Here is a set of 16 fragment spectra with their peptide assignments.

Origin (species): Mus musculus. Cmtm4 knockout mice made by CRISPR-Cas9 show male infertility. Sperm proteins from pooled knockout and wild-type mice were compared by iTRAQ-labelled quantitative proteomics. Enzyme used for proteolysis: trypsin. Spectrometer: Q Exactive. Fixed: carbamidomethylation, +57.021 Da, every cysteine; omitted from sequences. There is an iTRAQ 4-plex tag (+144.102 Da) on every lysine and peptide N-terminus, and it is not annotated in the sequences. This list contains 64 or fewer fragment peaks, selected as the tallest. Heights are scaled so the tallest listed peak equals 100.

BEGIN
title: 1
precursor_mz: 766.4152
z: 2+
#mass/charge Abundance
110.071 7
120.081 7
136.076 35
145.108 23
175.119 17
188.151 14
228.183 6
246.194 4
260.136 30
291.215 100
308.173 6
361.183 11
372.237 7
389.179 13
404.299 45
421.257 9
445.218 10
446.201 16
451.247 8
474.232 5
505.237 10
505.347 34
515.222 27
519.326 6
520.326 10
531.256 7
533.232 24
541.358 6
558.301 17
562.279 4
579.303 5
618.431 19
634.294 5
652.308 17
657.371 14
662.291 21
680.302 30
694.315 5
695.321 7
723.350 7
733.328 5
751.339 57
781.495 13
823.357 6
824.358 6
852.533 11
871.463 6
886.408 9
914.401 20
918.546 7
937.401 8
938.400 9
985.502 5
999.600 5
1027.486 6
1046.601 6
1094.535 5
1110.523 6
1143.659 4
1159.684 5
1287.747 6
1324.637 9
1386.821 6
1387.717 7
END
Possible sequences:
- DEGSFAYLTIK (0.99)
Modified residues: only the fixed ones
Elemental formula: C65[13C]6H110N14[15N]2O21
Precursor error: -1.0 ppm
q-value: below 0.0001
Protein match: Damage-control phosphatase ARMT1 (Armt1, A6H630)
Measured neutral mass: 1530.816 Da
Interpreted peaks:
291.215  y1
404.299  y2
505.347  y3
618.431  y4
781.495  y5
852.533  y6
999.600  y7
1143.659  y9
260.136  b1
389.179  b2
446.201  b3
533.232  b4
680.302  b5
751.339  b6
914.401  b7
1027.486  b8
515.222  b4-H2O
662.291  b5-H2O
733.328  b6-H2O
1110.523  b9-H2O
361.183  a2
505.237  a4
652.308  a5
886.408  a7
120.081  imm. F
136.076  imm. Y
145.108  intact tag

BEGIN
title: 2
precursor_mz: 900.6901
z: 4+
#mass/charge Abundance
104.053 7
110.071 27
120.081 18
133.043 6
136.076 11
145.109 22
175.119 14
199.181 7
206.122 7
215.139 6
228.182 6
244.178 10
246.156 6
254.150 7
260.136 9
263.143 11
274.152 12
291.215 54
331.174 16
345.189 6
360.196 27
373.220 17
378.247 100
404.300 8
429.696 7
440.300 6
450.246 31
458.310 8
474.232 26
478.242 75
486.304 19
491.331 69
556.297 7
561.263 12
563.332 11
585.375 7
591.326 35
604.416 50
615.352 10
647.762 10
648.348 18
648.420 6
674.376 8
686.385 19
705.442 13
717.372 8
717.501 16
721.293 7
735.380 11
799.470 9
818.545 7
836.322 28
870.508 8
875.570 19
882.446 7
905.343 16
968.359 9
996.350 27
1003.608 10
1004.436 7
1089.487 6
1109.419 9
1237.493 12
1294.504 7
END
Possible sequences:
- EAESCDCLQGFQLTHSLGGGTGSGMGTLLISK (0.99)
Modified residues: only the fixed ones
Elemental formula: C145[13C]6H247N41[15N]2O52S3
Precursor error: +0.1 ppm
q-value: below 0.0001
Measured neutral mass: 3598.731 Da
Interpreted peaks:
291.215  y1
378.247  y2
491.331  y3
604.416  y4
717.501  y5
818.545  y6
875.570  y7
274.152  b1
345.189  b2
474.232  b3
561.263  b4
721.293  b5
836.322  b6
996.350  b7
1237.493  b9
1294.504  b10
1004.436  b16++
1089.487  b18++
674.376  y13-H2O++
246.156  a1
968.359  a7
215.139  internal LT
104.053  imm. M
110.071  imm. H
120.081  imm. F
133.043  imm. C(cam)
145.109  intact tag

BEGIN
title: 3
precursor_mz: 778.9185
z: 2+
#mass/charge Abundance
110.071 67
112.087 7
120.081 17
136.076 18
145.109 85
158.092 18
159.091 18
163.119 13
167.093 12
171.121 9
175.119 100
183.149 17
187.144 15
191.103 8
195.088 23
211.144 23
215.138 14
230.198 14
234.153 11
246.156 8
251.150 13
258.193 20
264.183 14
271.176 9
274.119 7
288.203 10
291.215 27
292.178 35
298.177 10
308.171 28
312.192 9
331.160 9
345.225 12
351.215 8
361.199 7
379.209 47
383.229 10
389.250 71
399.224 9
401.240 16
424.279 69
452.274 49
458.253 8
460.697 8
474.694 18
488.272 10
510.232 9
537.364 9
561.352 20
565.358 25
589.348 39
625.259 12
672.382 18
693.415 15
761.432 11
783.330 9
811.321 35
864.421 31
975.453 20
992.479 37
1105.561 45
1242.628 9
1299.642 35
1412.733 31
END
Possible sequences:
- LGHLQSSWDTLR (0.99)
Modified residues: only the fixed ones
Elemental formula: C66[13C]3H109N20[15N]O20
Precursor error: -0.3 ppm
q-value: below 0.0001
Protein match: Spectrin beta chain, erythrocytic (Sptb, P15508)
Measured neutral mass: 1555.822 Da
Interpreted peaks:
175.119  y1
288.203  y2
389.250  y3
864.421  y7
992.479  y8
1105.561  y9
1242.628  y10
1299.642  y11
258.193  b1
452.274  b3
565.358  b4
693.415  b5
158.092  y1-NH3
271.176  y2-NH3
975.453  y8-NH3
230.198  a1
424.279  a3
537.364  a4
167.093  internal GH-CO
187.144  internal TL-CO
195.088  internal GH
215.138  internal TL
251.150  internal HL
274.119  internal SW
308.171  internal GHL
379.209  internal HLQ
110.071  imm. H
112.087  imm. R-NH3
159.091  imm. W
145.109  intact tag

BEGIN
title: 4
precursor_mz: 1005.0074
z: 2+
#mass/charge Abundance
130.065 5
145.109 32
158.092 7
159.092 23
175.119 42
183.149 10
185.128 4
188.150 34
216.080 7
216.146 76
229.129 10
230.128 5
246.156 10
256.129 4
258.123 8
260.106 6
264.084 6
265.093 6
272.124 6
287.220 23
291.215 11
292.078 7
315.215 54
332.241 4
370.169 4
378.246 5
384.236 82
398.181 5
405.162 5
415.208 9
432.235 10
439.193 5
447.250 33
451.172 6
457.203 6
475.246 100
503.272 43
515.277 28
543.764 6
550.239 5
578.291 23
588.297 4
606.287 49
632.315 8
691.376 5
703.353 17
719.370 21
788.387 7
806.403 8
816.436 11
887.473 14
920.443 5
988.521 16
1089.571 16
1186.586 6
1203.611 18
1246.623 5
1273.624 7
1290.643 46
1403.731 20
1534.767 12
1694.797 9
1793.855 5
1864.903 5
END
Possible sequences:
- AVCMLSNTTAIAEAWAR (0.99)
Modified residues: only the fixed ones
Elemental formula: C83[13C]3H141N24[15N]O26S2
Precursor error: +0.5 ppm
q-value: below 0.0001
Measured neutral mass: 2008.000 Da
Interpreted peaks:
175.119  y1
246.156  y2
432.235  y3
503.272  y4
632.315  y5
703.353  y6
816.436  y7
887.473  y8
988.521  y9
1089.571  y10
1203.611  y11
1290.643  y12
1403.731  y13
1534.767  y14
1694.797  y15
1793.855  y16
216.146  b1
315.215  b2
475.246  b3
606.287  b4
719.370  b5
806.403  b6
920.443  b7
158.092  y1-NH3
229.129  y2-NH3
415.208  y3-NH3
1186.586  y11-NH3
1273.624  y12-NH3
788.387  b6-H2O
188.150  a1
287.220  a2
447.250  a3
578.291  a4
691.376  a5
185.128  internal AI
230.128  internal AW-CO
258.123  internal AW
260.106  internal VC
264.084  internal CM-CO
272.124  internal AEA
292.078  internal CM
405.162  internal CML
159.092  imm. W
145.109  intact tag

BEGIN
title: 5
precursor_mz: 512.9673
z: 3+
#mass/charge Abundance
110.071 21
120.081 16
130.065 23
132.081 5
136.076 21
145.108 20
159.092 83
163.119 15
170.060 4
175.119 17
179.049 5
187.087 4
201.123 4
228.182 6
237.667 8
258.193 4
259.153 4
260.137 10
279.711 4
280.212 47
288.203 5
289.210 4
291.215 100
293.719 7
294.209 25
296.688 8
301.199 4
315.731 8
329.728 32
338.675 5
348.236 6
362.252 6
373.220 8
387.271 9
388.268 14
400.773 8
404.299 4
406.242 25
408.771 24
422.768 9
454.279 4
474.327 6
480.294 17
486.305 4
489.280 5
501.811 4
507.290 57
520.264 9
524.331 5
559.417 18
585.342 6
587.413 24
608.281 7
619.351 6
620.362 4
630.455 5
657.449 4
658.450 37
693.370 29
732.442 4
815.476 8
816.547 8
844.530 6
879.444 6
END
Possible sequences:
- KGIAWWTDK (0.99)
Modified residues: only the fixed ones
Elemental formula: C65[13C]9H113N16[15N]3O16
Precursor error: -1.6 ppm
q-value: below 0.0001
Protein match: Cell cycle control protein 50A (Tmem30a, Q8VEK0)
Measured neutral mass: 1535.880 Da
Interpreted peaks:
291.215  y1
406.242  y2
507.290  y3
693.370  y4
879.444  y5
474.327  b2
237.667  b2++
587.413  b3
294.209  b3++
658.450  b4
329.728  b4++
844.530  b5
422.768  b5++
489.280  y3-H2O
338.675  y4-NH3++
559.417  a3
630.455  a4
159.092  imm. W
145.108  intact tag

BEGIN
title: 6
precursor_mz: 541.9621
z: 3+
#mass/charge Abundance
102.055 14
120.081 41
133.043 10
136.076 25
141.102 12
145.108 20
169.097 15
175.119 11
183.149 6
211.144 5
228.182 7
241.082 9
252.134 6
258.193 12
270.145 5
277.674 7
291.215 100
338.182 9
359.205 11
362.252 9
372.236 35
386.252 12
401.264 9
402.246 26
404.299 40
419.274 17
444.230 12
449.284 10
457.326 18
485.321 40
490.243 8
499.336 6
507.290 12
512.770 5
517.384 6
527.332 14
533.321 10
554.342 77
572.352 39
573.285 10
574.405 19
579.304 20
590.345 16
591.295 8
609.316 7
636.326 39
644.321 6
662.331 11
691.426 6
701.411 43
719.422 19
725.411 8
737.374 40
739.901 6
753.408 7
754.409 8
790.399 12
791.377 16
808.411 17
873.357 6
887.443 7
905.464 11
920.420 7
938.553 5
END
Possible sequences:
- LNISFPATGCQK (0.99)
Modified residues: only the fixed ones
Elemental formula: C66[13C]6H118N18[15N]2O20S
Precursor error: -3.0 ppm
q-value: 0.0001
Protein match: Small ribosomal subunit protein eS6 (Rps6, P62754)
Measured neutral mass: 1622.864 Da
Interpreted peaks:
291.215  y1
419.274  y2
579.304  y3
636.326  y4
737.374  y5
808.411  y6
905.464  y7
258.193  b1
372.236  b2
485.321  b3
572.352  b4
719.422  b5
401.264  y2-H2O
402.246  y2-NH3
790.399  y6-H2O
791.377  y6-NH3
444.230  y7-H2O++
554.342  b4-H2O
701.411  b5-H2O
457.326  a3
691.426  a5
141.102  internal PA-CO
169.097  internal PA
252.134  internal PAT-H2O
270.145  internal PAT
120.081  imm. F
133.043  imm. C(cam)
145.108  intact tag

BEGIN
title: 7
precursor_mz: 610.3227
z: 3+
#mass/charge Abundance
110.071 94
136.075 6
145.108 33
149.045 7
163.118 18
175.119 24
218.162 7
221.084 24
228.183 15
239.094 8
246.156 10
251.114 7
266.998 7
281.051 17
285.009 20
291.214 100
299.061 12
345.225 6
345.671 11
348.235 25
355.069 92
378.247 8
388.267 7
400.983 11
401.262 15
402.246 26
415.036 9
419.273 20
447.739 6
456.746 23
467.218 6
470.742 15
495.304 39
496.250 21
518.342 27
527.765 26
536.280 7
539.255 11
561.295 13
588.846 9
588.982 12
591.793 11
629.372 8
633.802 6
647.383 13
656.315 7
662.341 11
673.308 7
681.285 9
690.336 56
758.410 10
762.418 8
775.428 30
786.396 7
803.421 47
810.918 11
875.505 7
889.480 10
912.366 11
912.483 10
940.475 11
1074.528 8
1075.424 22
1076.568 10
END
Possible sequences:
- RMEELHNQEVQK (0.99)
Modified residues: only the fixed ones
Elemental formula: C71[13C]6H129N23[15N]2O24S
Precursor error: -2.3 ppm
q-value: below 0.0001
Protein match: Non-POU domain-containing octamer-binding protein (Nono, Q99K48)
Measured neutral mass: 1827.946 Da
Interpreted peaks:
291.214  y1
419.273  y2
518.342  y3
647.383  y4
889.480  y6
561.295  b3
690.336  b4
345.671  b4++
803.421  b5
940.475  b6
470.742  b6++
527.765  b7++
591.793  b8++
656.315  b9++
401.262  y2-H2O
402.246  y2-NH3
629.372  y4-H2O
758.410  y5-NH3
673.308  b4-NH3
786.396  b5-NH3
662.341  a4
775.428  a5
912.483  a6
110.071  imm. H
145.108  intact tag

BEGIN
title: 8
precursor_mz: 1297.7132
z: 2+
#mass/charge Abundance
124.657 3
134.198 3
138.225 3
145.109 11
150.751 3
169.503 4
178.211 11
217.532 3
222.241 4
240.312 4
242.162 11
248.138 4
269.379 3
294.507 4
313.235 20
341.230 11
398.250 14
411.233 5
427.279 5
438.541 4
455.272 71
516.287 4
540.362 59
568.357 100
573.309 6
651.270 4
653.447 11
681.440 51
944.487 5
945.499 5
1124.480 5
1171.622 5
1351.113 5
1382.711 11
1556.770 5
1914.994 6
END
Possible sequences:
- PVGGLLPLFSSPGGGGLGSGLGGGLGGGR (0.90)
Modified residues: only the fixed ones
Elemental formula: C112[13C]3H188N33[15N]O34
Precursor error: +0.8 ppm
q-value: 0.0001
Measured neutral mass: 2593.412 Da
Interpreted peaks:
516.287  y6
573.309  y7
944.487  y12
1171.622  y15
1382.711  y18
1556.770  y20
242.162  b1
341.230  b2
398.250  b3
455.272  b4
568.357  b5
681.440  b6
313.235  a2
427.279  a4
540.362  a5
653.447  a6
145.109  intact tag

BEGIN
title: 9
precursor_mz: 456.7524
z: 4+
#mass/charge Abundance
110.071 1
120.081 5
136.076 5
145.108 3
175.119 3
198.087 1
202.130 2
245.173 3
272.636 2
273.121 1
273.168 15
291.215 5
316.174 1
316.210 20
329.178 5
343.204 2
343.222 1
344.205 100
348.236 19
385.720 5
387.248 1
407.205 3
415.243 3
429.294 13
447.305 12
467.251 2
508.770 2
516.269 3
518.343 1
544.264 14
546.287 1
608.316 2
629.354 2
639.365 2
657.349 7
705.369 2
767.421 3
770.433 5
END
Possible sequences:
- FDHILYTGNTAVGK (0.99)
Modified residues: only the fixed ones
Elemental formula: C78[13C]6H130N20[15N]2O23
Precursor error: -0.9 ppm
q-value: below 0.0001
Measured neutral mass: 1822.980 Da
Interpreted peaks:
291.215  y1
348.236  y2
447.305  y3
518.343  y4
407.205  b2
544.264  b3
272.636  b3++
657.349  b4
329.178  b4++
770.433  b5
385.720  b5++
467.251  b6++
546.287  b8++
429.294  y3-H2O
508.770  b7-H2O++
516.269  a3
629.354  a4
273.121  internal TGN
110.071  imm. H
120.081  imm. F
136.076  imm. Y
145.108  intact tag

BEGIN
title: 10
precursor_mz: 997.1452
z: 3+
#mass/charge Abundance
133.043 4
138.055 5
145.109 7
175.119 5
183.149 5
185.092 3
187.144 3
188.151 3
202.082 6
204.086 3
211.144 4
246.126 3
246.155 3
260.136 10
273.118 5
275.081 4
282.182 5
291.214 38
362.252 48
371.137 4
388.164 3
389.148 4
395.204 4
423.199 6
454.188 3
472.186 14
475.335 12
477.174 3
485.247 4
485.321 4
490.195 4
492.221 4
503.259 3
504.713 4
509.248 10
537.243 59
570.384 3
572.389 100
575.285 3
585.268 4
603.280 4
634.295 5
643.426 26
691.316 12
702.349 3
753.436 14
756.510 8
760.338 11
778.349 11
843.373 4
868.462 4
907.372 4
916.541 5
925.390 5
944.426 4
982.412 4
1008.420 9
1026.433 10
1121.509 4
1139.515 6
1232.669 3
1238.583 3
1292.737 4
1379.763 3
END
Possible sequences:
- DYNPGSM[+15.9949]TIVSNASCTTNCLAPLAK (0.99)
Modified residues: oxidation on M7
Elemental formula: C119[13C]6H205N33[15N]2O43S3
Precursor error: -3.2 ppm
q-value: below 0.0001
Protein match: Glyceraldehyde-3-phosphate dehydrogenase, testis-specific (Gapdhs, Q64467)
Measured neutral mass: 2988.414 Da
Interpreted peaks:
291.214  y1
362.252  y2
475.335  y3
572.389  y4
643.426  y5
756.510  y6
916.541  y7
1232.669  y10
260.136  b1
423.199  b2
537.243  b3
634.295  b4
691.316  b5
778.349  b6
925.390  b7
1026.433  b8
1139.515  b9
1238.583  b10
760.338  b6-H2O
907.372  b7-H2O
1008.420  b8-H2O
1121.509  b9-H2O
395.204  a2
509.248  a3
183.149  internal PL-CO
202.082  internal SN
211.144  internal PL
273.118  internal SNA
275.081  internal NC
282.182  internal LAP
388.164  internal NCL
389.148  internal PGSM[+15.9949]
477.174  internal CTTN
490.195  internal PGSM[+15.9949]T
603.280  internal PGSM[+15.9949]TI
133.043  imm. C(cam)
145.109  intact tag

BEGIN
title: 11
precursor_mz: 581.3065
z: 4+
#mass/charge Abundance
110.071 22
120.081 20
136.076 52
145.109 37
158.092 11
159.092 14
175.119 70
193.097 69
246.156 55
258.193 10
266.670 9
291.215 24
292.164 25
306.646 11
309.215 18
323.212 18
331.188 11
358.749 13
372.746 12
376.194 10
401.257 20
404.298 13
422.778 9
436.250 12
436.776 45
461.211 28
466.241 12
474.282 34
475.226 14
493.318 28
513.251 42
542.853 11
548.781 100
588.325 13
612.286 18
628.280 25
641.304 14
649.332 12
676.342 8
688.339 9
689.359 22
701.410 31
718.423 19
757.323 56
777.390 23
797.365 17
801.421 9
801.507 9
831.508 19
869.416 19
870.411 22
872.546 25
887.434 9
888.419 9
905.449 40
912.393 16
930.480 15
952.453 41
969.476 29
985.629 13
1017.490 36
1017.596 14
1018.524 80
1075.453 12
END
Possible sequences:
- DKLVGAIVYYDGQHNDAR (0.99)
Modified residues: only the fixed ones
Elemental formula: C97[13C]6H160N28[15N]2O31
Precursor error: -1.7 ppm
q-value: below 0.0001
Protein match: Glycerol-3-phosphate dehydrogenase, mitochondrial (Gpd2, Q64521)
Measured neutral mass: 2321.197 Da
Interpreted peaks:
175.119  y1
246.156  y2
475.226  y4
612.286  y5
306.646  y5++
797.365  y7
912.393  y8
1075.453  y9
266.670  b2++
323.212  b3++
372.746  b4++
801.507  b5
401.257  b5++
872.546  b6
436.776  b6++
985.629  b7
493.318  b7++
542.853  b8++
158.092  y1-NH3
887.434  y16-NH3++
110.071  imm. H
136.076  imm. Y
145.109  intact tag

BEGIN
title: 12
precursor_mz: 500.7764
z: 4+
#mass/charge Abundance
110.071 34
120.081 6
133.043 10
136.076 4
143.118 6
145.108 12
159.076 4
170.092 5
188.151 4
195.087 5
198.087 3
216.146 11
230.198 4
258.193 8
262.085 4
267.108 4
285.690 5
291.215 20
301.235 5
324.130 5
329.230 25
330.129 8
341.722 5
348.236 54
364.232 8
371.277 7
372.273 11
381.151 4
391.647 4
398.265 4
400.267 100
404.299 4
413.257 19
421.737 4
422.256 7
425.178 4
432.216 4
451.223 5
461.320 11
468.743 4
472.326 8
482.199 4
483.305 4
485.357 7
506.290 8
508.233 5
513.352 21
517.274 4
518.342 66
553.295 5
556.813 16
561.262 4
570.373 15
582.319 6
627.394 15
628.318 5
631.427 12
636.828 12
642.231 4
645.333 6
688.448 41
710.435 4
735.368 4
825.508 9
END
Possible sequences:
- ALALGGTCTGEHGIGLGK (0.99)
Modified residues: only the fixed ones
Elemental formula: C80[13C]6H146N24[15N]2O26S
Precursor error: +0.0 ppm
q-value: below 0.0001
Protein match: Probable D-lactate dehydrogenase, mitochondrial (Ldhd, Q7TNG8)
Measured neutral mass: 1999.076 Da
Interpreted peaks:
291.215  y1
348.236  y2
461.320  y3
518.342  y4
631.427  y5
688.448  y6
825.508  y7
413.257  y7++
506.290  y9++
556.813  y10++
636.828  y11++
216.146  b1
329.230  b2
400.267  b3
513.352  b4
570.373  b5
627.394  b6
628.318  y11-NH3++
735.368  y14-H2O++
710.435  b7-H2O
188.151  a1
301.235  a2
372.273  a3
485.357  a4
159.076  internal GT
195.087  internal HG
262.085  internal TC
267.108  internal EH
324.130  internal GEH
381.151  internal GEHG
425.178  internal TGEH
110.071  imm. H
133.043  imm. C(cam)
145.108  intact tag

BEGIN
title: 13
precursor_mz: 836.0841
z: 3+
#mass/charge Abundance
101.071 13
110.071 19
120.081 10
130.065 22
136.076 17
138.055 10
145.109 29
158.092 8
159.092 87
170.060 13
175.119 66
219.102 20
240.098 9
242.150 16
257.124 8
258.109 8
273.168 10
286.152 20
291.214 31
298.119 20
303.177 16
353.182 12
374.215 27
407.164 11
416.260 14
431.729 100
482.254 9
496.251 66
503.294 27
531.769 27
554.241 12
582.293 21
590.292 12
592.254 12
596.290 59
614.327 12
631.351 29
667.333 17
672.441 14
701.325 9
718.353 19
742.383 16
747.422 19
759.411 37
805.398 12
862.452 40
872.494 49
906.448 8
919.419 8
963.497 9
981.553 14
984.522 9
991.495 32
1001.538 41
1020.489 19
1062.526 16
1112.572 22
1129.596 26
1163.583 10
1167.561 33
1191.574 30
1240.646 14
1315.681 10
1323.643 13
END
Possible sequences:
- QSKDDEAEWQELQQSIQR (0.99)
Modified residues: only the fixed ones
Elemental formula: C100[13C]6H168N30[15N]2O38
Precursor error: -1.4 ppm
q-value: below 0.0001
Protein match: Translocation protein SEC63 homolog (Sec63, Q8VHE0)
Measured neutral mass: 2505.230 Da
Interpreted peaks:
175.119  y1
303.177  y2
416.260  y3
503.294  y4
631.351  y5
759.411  y6
872.494  y7
1001.538  y8
1129.596  y9
1315.681  y10
273.168  b1
747.422  b4
374.215  b4++
862.452  b5
431.729  b5++
991.495  b6
496.251  b6++
1062.526  b7
531.769  b7++
1191.574  b8
596.290  b8++
158.092  y1-NH3
286.152  y2-NH3
614.327  y5-NH3
742.383  y6-NH3
1112.572  y9-NH3
963.497  a6
1163.583  a8
240.098  internal QE-H2O
242.150  internal LQ
257.124  internal QQ
258.109  internal QE
590.292  internal SKDD
101.071  imm. Q
159.092  imm. W
145.109  intact tag

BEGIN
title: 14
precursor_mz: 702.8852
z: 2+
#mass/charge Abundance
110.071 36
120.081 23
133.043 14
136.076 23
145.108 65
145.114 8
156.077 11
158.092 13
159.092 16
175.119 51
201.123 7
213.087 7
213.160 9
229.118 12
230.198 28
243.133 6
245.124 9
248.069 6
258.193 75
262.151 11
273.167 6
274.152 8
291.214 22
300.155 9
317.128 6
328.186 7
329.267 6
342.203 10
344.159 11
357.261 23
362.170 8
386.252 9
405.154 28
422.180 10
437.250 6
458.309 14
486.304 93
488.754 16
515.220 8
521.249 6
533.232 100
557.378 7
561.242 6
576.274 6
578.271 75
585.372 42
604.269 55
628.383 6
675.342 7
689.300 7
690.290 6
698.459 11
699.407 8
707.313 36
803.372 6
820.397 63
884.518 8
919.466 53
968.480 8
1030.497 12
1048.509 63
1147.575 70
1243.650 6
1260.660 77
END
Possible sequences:
- LVEVLEGVCSR (0.99)
Modified residues: only the fixed ones
Elemental formula: C57[13C]3H105N16[15N]O19S
Precursor error: -0.4 ppm
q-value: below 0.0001
Protein match: Protein disulfide isomerase Creld1 (Creld1, Q91XD7)
Measured neutral mass: 1403.756 Da
Interpreted peaks:
175.119  y1
262.151  y2
422.180  y3
521.249  y4
578.271  y5
707.313  y6
820.397  y7
919.466  y8
1048.509  y9
1147.575  y10
258.193  b1
357.261  b2
486.304  b3
585.372  b4
698.459  b5
884.518  b7
158.092  y1-NH3
245.124  y2-NH3
405.154  y3-NH3
561.242  y5-NH3
689.300  y6-H2O
690.290  y6-NH3
803.372  y7-NH3
1030.497  y9-H2O
230.198  a1
329.267  a2
458.309  a3
557.378  a4
201.123  internal VE-CO
213.160  internal VL
229.118  internal VE
243.133  internal LE
248.069  internal CS
300.155  internal LEG
317.128  internal GVC
328.186  internal VEV
342.203  internal EVL
133.043  imm. C(cam)
145.108  intact tag

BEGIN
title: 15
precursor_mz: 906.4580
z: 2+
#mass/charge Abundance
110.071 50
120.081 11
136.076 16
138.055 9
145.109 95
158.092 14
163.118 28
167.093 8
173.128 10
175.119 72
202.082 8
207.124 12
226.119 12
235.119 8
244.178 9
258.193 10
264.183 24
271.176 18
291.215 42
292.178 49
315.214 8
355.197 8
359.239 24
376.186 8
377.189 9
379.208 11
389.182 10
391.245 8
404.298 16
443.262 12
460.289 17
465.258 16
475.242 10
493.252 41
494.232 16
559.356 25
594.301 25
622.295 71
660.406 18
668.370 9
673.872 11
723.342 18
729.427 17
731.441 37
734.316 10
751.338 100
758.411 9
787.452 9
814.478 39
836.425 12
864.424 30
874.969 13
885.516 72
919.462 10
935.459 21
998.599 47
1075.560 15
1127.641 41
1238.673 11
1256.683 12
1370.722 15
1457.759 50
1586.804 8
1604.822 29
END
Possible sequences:
- YSPEEIAM[+15.9949]ATVTALR (0.90)
Modified residues: oxidation on M8
Elemental formula: C76[13C]3H130N19[15N]O26S
Precursor error: -13.4 ppm
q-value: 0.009
Protein match: Fructose-bisphosphate aldolase C (Aldoc, P05063)
Measured neutral mass: 1810.901 Da
Interpreted peaks:
175.119  y1
359.239  y3
460.289  y4
559.356  y5
660.406  y6
731.441  y7
158.092  y1-NH3
271.176  y2-NH3
443.262  y4-NH3
814.478  y8-CH4SO
885.516  y9-CH4SO
998.599  y10-CH4SO
1127.641  y11-CH4SO
1256.683  y12-CH4SO
136.076  imm. Y
145.109  intact tag

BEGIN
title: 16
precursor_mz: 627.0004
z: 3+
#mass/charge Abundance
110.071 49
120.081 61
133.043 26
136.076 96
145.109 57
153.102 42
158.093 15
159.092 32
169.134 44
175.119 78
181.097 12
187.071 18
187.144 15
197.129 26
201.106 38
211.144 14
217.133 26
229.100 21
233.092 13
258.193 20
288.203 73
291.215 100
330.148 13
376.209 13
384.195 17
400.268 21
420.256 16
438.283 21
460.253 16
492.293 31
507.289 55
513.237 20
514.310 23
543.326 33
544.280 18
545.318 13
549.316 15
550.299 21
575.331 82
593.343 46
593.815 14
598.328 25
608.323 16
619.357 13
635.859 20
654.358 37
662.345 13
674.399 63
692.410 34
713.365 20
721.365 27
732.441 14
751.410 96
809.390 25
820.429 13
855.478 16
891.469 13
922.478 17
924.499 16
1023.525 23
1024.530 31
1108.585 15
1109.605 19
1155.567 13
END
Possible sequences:
- LYATVYCIPFSEK (0.99)
Modified residues: only the fixed ones
Elemental formula: C83[13C]6H135N17[15N]2O23S
Precursor error: -2.5 ppm
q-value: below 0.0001
Protein match: Ubiquitin-like modifier-activating enzyme 6 (Uba6, Q8C7R4)
Measured neutral mass: 1877.979 Da
Interpreted peaks:
291.215  y1
420.256  y2
507.289  y3
654.358  y4
751.410  y5
376.209  y5++
1024.530  y7
258.193  b1
492.293  b3
593.343  b4
692.410  b5
855.478  b6
721.365  y11-NH3++
575.331  b4-H2O
674.399  b5-H2O
211.144  internal IP
120.081  imm. F
133.043  imm. C(cam)
136.076  imm. Y
145.109  intact tag